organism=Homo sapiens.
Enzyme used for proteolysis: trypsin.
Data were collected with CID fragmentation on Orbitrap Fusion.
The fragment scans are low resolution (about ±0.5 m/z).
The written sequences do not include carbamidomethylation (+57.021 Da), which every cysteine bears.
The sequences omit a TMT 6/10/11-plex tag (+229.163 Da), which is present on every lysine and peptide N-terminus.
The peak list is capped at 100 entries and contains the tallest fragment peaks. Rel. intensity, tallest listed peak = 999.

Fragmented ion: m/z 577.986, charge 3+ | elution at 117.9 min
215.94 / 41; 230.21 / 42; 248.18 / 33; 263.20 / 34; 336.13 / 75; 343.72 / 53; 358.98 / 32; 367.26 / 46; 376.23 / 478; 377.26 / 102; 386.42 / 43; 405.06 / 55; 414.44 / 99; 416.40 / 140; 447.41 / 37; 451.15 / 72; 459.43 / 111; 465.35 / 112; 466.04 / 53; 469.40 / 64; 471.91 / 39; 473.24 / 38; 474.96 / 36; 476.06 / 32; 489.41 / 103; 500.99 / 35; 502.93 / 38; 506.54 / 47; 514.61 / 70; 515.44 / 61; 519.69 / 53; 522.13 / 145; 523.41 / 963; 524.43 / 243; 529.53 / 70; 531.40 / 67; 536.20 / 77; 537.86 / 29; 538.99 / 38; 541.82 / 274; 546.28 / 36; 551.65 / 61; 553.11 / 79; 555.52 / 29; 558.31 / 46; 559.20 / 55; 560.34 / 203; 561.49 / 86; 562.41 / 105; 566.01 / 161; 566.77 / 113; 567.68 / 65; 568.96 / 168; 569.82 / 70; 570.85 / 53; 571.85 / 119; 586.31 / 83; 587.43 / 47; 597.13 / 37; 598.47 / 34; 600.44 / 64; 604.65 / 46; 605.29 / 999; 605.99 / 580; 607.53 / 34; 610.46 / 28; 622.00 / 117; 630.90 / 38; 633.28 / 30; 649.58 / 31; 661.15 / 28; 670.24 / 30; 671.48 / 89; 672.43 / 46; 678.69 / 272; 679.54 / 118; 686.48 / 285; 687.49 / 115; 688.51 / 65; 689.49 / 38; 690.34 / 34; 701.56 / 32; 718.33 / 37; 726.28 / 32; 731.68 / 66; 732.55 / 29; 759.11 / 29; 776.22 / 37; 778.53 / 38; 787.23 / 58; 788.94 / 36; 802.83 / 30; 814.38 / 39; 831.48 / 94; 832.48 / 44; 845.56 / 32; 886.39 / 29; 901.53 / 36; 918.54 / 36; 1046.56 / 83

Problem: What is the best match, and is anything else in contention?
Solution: SVLAACSQYFK
Reliability: almost certain, 99%

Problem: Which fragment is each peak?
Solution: 376.23: y1, 377.26: y1 iso1, 416.40: b2 or b6 2+, 523.41: y2, 524.43: y2 iso1, 600.44: b4, 605.29: b9 2+, 671.48: b5, 672.43: b5 iso1, 686.48: y3, 687.49: y3 iso1, 831.48: b6, 832.48: b6 iso1, 901.53: y5, 918.54: b7, 1046.56: b8

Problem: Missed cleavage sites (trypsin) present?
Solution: None were missed.